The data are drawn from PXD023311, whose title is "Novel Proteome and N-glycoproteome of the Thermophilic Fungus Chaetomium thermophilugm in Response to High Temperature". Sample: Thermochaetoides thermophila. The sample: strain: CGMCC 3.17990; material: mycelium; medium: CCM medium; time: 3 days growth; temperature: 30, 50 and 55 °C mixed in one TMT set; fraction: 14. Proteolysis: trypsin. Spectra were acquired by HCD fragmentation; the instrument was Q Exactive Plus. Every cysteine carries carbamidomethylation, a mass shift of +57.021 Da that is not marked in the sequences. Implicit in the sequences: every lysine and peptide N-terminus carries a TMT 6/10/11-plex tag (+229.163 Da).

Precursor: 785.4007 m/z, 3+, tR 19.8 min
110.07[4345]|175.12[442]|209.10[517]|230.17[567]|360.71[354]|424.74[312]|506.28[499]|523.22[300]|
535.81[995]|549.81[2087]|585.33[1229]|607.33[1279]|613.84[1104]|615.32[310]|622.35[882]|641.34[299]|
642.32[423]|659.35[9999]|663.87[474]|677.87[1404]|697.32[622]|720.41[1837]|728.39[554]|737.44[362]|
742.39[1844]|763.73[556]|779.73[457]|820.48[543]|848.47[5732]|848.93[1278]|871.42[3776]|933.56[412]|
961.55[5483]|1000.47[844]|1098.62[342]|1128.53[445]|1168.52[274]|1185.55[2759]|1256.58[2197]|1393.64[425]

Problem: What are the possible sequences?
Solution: FETLQLHAGQEPDPTTNAR
Reliability: high, 99%

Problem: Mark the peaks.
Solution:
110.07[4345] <immonium H>|175.12[442] <y(1)>|209.10[517] <HA internal>|230.17[567] <cleaved tag>|360.71[354] <n/a>|424.74[312] <n/a>|506.28[499] <b(2)>|523.22[300] <n/a>|
535.81[995] <n/a>|549.81[2087] <b(7)++>|585.33[1229] <b(8)++>|607.33[1279] <b(3)>|613.84[1104] <b(9)++>|615.32[310] <n/a>|622.35[882] <n/a>|641.34[299] <y(6)-H2O>|
642.32[423] <y(6)-NH3>|659.35[9999] <y(6)>|663.87[474] <n/a>|677.87[1404] <b(10)++>|697.32[622] <y(13)++>|720.41[1837] <b(4)>|728.39[554] <n/a>|737.44[362] <n/a>|
742.39[1844] <b(11)++>|763.73[556] <n/a>|779.73[457] <precursor-NH3+++>|820.48[543] <a(5)>|848.47[5732] <b(5)>|848.93[1278] <n/a>|871.42[3776] <y(8)>|933.56[412] <a(6)>|
961.55[5483] <b(6)>|1000.47[844] <y(9)>|1098.62[342] <b(7)>|1128.53[445] <y(10)>|1168.52[274] <y(11)-NH3>|1185.55[2759] <y(11)>|1256.58[2197] <y(12)>|1393.64[425] <y(13)>

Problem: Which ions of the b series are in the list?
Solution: b2, b3, b4, b5, b6, b7, b8, b9, b10 and b11.

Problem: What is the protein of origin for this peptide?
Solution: O-acetylhomoserine aminocarboxypropyltransferase (CTHT_0008580, G0S034, Chaetomium thermophilum), residues 8 to 26.

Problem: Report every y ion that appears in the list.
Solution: y1, y6, y8, y9, y10, y11, y12 and y13.

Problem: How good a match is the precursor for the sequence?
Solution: The calculated m/z comes out at 785.4028, for an error of -2.7 ppm.